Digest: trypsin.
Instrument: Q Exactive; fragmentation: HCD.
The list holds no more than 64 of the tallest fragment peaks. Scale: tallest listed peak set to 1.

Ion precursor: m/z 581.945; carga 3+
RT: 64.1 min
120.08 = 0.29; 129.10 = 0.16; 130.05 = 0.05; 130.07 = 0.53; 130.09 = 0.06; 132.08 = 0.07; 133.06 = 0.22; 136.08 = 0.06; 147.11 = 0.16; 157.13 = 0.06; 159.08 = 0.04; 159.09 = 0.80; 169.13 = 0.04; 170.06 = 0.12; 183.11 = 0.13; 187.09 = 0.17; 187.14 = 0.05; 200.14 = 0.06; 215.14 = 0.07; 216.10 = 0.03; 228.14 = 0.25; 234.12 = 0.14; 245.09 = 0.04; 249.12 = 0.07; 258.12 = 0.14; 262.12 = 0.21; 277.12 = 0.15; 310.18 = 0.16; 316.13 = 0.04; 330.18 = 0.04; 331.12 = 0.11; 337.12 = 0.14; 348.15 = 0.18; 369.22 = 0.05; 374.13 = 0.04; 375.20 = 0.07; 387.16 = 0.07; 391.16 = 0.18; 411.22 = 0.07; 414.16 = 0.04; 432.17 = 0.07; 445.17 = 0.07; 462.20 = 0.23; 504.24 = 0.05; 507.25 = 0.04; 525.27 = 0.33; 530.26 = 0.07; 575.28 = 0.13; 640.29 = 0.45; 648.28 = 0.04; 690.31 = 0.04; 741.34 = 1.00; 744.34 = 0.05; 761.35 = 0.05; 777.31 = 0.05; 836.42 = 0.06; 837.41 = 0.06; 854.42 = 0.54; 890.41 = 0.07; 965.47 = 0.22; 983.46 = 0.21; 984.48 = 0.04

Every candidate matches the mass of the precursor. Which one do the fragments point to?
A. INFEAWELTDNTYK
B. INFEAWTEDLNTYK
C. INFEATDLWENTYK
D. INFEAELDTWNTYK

A - INFEAWELTDNTYK. How many b and y ions does each candidate match? 14 for A, 10 for B, 8 for C and 8 for D.

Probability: 0.99
Interpreted peaks:
120.08,imm F
129.10,y1-18
130.09,y1-17
136.08,imm Y
147.11,y1
159.09,imm W
187.14,internal LT-28
200.14,a2
215.14,internal LT
216.10,internal NT
228.14,b2
234.12,internal NF-28
249.12,internal FE-28
258.12,internal AW
262.12,internal NF
277.12,internal FE
310.18,y2
316.13,internal WE
331.12,internal TDN
348.15,internal FEA
375.20,b3
387.16,internal EAW
391.16,internal NFE
411.22,y3
432.17,internal TDNT
462.20,internal NFEA
504.24,b4
507.25,y4-18
525.27,y4
530.26,internal WELT
575.28,b5
640.29,y5
741.34,y6
744.34,b6-17
761.35,b6
836.42,y7-18
837.41,y7-17
854.42,y7
890.41,b7
965.47,y8-18
983.46,y8